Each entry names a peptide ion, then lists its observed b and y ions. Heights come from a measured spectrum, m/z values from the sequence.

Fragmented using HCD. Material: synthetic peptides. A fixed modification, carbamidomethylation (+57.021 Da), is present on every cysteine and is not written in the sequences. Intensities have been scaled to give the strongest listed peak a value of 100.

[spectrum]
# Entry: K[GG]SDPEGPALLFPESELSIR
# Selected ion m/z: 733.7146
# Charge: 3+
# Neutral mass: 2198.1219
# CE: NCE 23
       idx        M/Z     I(rel) Annotation
         1    175.119          2         y1
         2    288.203          1         y2
         3    330.177          2         b2
         4    375.235          4         y3
         5    413.190          4       b7++
         6    445.204          4         b3
         7    448.709         19       b8++
         8    465.748         85       y8++
         9    488.319          3         y4
        10    505.251         61       b9++
        11    539.282         46       y9++
        12    561.793         66      b10++
        13    595.824          2      y10++
        14    617.362          3         y5
        15    635.327         40      b11++
        16    652.366          1      y11++
        17    671.299          4         b5
        18    683.854          1      b12++
        19    704.394          6         y6
        20    728.321          4         b6
        21    833.436          4         y7
        22    877.970          1      y16++
        23    896.411         13         b8
        24    930.489        100         y8
        25   1009.495         16         b9
        26   1077.557         27         y9
        27   1122.579         19        b10
        28   1190.642          7        y10
        29   1269.647         14        b11

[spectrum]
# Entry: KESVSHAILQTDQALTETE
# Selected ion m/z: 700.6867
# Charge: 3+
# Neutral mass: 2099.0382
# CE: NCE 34
       idx        M/Z     I(rel) Annotation
         1    148.060         94         y1
         2    173.092          2       b3++
         3    249.108        100         y2
         4    258.145          5         b2
         5    334.672         20       b6++
         6    345.177          2         b3
         7    370.190         28       b7++
         8    378.151          4         y3
         9    426.732         13       b8++
        10    444.245          3         b4
        11    479.198          2         y4
        12    483.274         11       b9++
        13    531.277          7         b5
        14    547.304         15      b10++
        15    597.828          8      b11++
        16    655.341         27      b12++
        17    668.336         10         b6
        18    719.370         33      b13++
        19    739.373         18         b7
        20    754.889         45      b14++
        21    811.431          9      b15++
        22    852.457         17         b8
        23    861.955          3      b16++
        24    926.476          3      b17++
        25    965.541         13         b9
        26   1093.600          7        b10
        27   1309.675          4        b12

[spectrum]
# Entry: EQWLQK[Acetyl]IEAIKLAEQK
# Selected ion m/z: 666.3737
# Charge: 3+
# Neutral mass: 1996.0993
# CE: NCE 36
       idx        M/Z     I(rel) Annotation
         1    147.113         33         y1
         2    258.108         91         b2
         3    275.171         42         y2
         4    358.719          5       y6++
         5    404.214         16         y3
         6    428.222         23       b6++
         7    444.188         12         b3
         8    450.779         14       y8++
         9    475.251         42         y4
        10    515.301         14       y9++
        11    557.272          5         b4
        12    571.843         16      y10++
        13    588.335         58         y5
        14    656.895         42      y11++
        15    716.430         91         y6
        16    720.925         26      y12++
        17    777.467         26      y13++
        18    829.514         37         y7
        19    870.506          5      y14++
        20    900.551         53         y8
        21   1029.594        100         y9
        22   1142.678         63        y10
        23   1312.783         26        y11

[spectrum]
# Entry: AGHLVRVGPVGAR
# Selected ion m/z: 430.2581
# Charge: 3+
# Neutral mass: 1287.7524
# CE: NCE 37
       idx        M/Z     I(rel) Annotation
         1    129.066          3         b2
         2    175.119         21         y1
         3    250.153          4       y5++
         4    266.125         18         b3
         5    303.178         10         y3
         6    317.693          3       b6++
         7    379.209          3         b4
         8    395.738          1       b8++
         9    402.246          9         y4
        10    406.248          7       y8++
        11    455.783         46       y9++
        12    478.277          1         b5
        13    499.299         12         y5
        14    512.325        100      y10++
        15    556.320         21         y6
        16    580.854          8      y11++
        17    609.365          7      y12++
        18    655.389         18         y7

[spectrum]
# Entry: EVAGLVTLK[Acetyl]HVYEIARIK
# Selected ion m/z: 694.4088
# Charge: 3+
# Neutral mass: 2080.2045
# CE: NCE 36
       idx        M/Z     I(rel) Annotation
         1    147.113         14         y1
         2    229.118         39         b2
         3    416.298         14         y3
         4    600.419         15         y5
         5    649.883         44      y10++
         6    706.425         15      y11++
         7    729.462         17         y6
         8    756.948         52      y12++
         9    806.483         84      y13++
        10    892.525         79         y7
        11    927.054         62      y16++
        12    991.594         51         y8
        13   1128.652        100         y9
        14   1298.758         23        y10
        15   1512.890         14        y12

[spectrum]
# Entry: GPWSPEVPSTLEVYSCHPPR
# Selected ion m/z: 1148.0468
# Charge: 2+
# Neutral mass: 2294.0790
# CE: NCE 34
       idx        M/Z     I(rel) Annotation
         1    155.081         11         b2
         2    175.119          8         y1
         3    272.172          4         y2
         4    341.161         16         b3
         5    369.224         27         y3
         6    428.193         20         b4
         7    506.283          5         y4
         8    525.246          2         b5
         9    654.288          3         b6
        10    666.314          3         y5
        11    753.357         17         b7
        12    771.872         15      y13++
        13    821.406          2      y14++
        14    916.409         11         y7
        15    934.454          7      y16++
        16   1015.478         11         y8
        17   1144.520         11         y9
        18   1257.604          7        y10
        19   1358.652          5        y11
        20   1445.684          8        y12
        21   1542.747        100        b14
        22   1641.805          7        y14
        23   1770.848          2        y15
        24   1867.901         16        y16

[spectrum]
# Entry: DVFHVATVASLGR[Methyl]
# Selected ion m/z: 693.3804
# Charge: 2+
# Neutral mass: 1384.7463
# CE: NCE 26
       idx        M/Z     I(rel) Annotation
         1    189.135          1         y1
         2    215.103          5         b2
         3    246.156          1         y2
         4    362.171          3         b3
         5    446.272          7         y4
         6    499.230         48         b4
         7    512.799         52      y10++
         8    517.309         16         y5
         9    586.333         36      y11++
        10    598.298         53         b5
        11    616.378         10         y6
        12    635.867          7      y12++
        13    669.336         16         b6
        14    717.425         26         y7
        15    770.383          5         b7
        16    788.462        100         y8
        17    869.452          3         b8
        18    887.531         52         y9
        19    940.489          5         b9
        20   1024.590         12        y10
        21   1171.658          2        y11

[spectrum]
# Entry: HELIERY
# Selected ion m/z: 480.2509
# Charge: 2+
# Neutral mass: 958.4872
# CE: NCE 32
       idx        M/Z     I(rel) Annotation
         1    182.081          3         y1
         2    267.109         56         b2
         3    338.182         10         y2
         4    380.193          8         b3
         5    389.714          5       b6++
         6    467.225          8         y3
         7    493.277          5         b4
         8    580.309         21         y4
         9    622.320          3         b5
        10    693.393         94         y5
        11    822.436        100         y6

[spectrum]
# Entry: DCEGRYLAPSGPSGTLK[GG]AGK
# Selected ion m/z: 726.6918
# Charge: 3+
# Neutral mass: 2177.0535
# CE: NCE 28
       idx        M/Z     I(rel) Annotation
         1    147.113          5         y1
         2    204.134          7         y2
         3    275.171          9         y3
         4    276.065          7         b2
         5    391.150          3       b6++
         6    447.692          6       b7++
         7    483.211         17       b8++
         8    486.777         32       y9++
         9    515.288         19      y10++
        10    517.309          6         y4
        11    531.737          4       b9++
        12    603.764          3      b11++
        13    607.330         76      y12++
        14    630.393          8         y5
        15    642.849         10      y13++
        16    695.806          3      b13++
        17    731.441          4         y6
        18    781.293          5         b6
        19    788.462         14         y7
        20    875.495         14         y8
        21    887.484          6      y17++
        22    894.377         20         b7
        23    952.005         11      y18++
        24    965.415        100         b8
        25    972.547         27         y9
        26   1029.569         13        y10
        27   1116.601         16        y11
        28   1149.499         19        b10
        29   1206.521         24        b11
        30   1213.654         17        y12